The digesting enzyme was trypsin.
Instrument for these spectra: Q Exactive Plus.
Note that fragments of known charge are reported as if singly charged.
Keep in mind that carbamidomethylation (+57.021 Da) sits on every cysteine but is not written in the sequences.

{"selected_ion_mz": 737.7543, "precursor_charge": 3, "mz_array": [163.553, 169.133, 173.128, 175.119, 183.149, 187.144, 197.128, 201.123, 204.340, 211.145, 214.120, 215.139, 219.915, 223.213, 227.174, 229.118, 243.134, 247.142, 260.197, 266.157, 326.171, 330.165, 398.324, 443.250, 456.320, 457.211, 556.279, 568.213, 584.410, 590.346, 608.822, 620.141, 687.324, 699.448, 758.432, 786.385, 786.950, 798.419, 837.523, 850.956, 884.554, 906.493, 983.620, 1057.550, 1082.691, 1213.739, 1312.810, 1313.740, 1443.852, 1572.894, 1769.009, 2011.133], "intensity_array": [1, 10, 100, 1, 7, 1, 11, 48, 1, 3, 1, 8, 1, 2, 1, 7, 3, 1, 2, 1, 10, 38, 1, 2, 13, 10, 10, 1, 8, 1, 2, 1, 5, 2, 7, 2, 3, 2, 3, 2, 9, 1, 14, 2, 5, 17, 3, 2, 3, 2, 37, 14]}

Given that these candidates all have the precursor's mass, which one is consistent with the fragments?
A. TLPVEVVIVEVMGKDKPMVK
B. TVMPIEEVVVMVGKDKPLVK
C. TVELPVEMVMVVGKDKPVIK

C, that is, TVELPVEMVMVVGKDKPVIK. Matches among the b and y ions: 3 for A, 9 for B and 17 for C.

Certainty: confident, 99%
Assignments:
- 260.197: y2
- 456.320: y4
- 584.410: y5
- 699.448: y6
- 884.554: y8
- 983.620: y9
- 1082.691: y10
- 1213.739: y11
- 1312.810: y12
- 1443.852: y13
- 1572.894: y14
- 786.950: y14(2+)
- 1769.009: y16
- 2011.133: y18
- 201.123: b2
- 330.165: b3
- 443.250: b4
- 173.128: a2
- 169.133: internal-PV-CO
- 183.149: internal-LP-CO
- 197.128: internal-PV
- 211.145: internal-LP
- 215.139: internal-EL-CO
- 229.118: internal-VE
- 243.134: internal-EL
- 326.171: internal-PVE
- 457.211: internal-PVEM
- 556.279: internal-PVEMV
- 687.324: internal-PVEMVM